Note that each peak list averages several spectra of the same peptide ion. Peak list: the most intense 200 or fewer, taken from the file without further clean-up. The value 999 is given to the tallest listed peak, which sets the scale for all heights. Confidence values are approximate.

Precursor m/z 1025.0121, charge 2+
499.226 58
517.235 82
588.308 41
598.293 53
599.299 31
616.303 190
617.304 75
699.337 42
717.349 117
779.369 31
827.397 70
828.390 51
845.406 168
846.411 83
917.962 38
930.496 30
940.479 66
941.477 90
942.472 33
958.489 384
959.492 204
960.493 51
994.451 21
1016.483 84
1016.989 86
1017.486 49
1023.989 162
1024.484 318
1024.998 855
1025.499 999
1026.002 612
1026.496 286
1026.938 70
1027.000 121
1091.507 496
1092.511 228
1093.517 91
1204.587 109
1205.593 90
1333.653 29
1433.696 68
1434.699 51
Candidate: GSALGMVTQLPSQDETSISK
ID confidence: probable, 90%
Other contenders: nothing close
Calculated monoisotopic mass: 2048.0096 Da | Matched intensity: 87%
Annotation: 499.23 = b6-H2O, 517.24 = b6, 588.31 = a7, 598.29 = b7-H2O, 599.30 = b7-H2O 13C, 616.30 = b7, 617.30 = b7 13C, 699.34 = b8-H2O, 717.35 = b8, 779.37 = y7, 827.40 = b9-H2O, 828.39 = b9-H2O 13C, 845.41 = b9, 846.41 = b9 13C, 930.50 = a10, 940.48 = b10-H2O, 958.49 = b10, 959.49 = b10 13C, 960.49 = b10 13C2, 994.45 = y9, 1016.48 = precursor-NH3^2, 1016.99 = precursor-NH3^2 13C, 1017.49 = precursor-NH3^2 13C2, 1025.00 = precursor^2, 1025.50 = precursor^2 13C, 1026.00 = precursor^2 13C2, 1026.50 = precursor^2 13C3, 1091.51 = y10, 1092.51 = y10 13C, 1093.52 = y10 13C2, 1204.59 = y11, 1205.59 = y11 13C, 1433.70 = y13, 1434.70 = y13 13C

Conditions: Sample organism: Zea mays. Fragmentation: CID.